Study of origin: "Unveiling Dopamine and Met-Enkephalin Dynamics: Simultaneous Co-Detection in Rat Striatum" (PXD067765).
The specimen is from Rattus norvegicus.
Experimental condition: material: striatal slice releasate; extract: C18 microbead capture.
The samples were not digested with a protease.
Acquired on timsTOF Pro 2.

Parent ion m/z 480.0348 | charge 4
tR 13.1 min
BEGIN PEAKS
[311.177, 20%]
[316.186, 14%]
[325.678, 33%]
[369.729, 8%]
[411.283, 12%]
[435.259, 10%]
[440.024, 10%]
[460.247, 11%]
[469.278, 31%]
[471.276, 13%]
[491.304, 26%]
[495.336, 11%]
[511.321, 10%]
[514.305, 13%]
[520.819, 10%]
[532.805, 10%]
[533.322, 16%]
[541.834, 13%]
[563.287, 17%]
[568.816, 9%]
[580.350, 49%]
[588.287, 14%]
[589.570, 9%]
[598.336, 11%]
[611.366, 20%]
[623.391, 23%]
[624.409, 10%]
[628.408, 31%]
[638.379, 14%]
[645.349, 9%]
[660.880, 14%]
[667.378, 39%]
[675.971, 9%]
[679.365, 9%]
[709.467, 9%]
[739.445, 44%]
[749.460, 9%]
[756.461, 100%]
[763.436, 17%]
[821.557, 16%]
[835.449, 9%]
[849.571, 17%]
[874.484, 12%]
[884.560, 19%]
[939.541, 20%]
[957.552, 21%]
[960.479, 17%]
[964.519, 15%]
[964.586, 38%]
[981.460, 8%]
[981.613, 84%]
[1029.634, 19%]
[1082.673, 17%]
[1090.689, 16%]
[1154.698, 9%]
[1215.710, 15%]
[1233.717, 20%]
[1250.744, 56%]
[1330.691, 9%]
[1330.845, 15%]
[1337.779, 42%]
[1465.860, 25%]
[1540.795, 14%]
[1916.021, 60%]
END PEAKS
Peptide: RTPPKSPATPKQLRLIN - firm, 99%
Modifications: none
Molecular formula: C85H149N27O23
Mass error: -11.4 ppm
Share of listed intensity explained: 55%
Bonds covered: 8 of 16
Source protein: Microtubule-associated protein 2 (Map2, P15146)
Protein positions: 1651-1667
Species: Rattus norvegicus
Precursor neutral mass: 1916.110 Da
Order not shown by the fragments: R1-P4, P7-A8, L13-N17
Fragment matches: 756.461 = y6; 981.613 = y8; 1250.744 = y11; 580.350 = b5; 739.445 = y6-NH3; 1337.779 = y12; 667.378 = b6; 964.586 = y8-NH3; 325.678 = b6-NH3^2+; 628.408 = y5; 491.304 = y8^2+; 1465.860 = y13; 623.391 = int. PKQLR; 611.366 = y5-NH3; 1233.717 = y11-NH3; 884.560 = y7; 1082.673 = y9; 533.322 = y9-NH3^2+; 660.880 = y12-NH3^2+; 541.834 = y9^2+; 460.247 = b9-NH3^2+; 835.449 = b8; 645.349 = b12^2+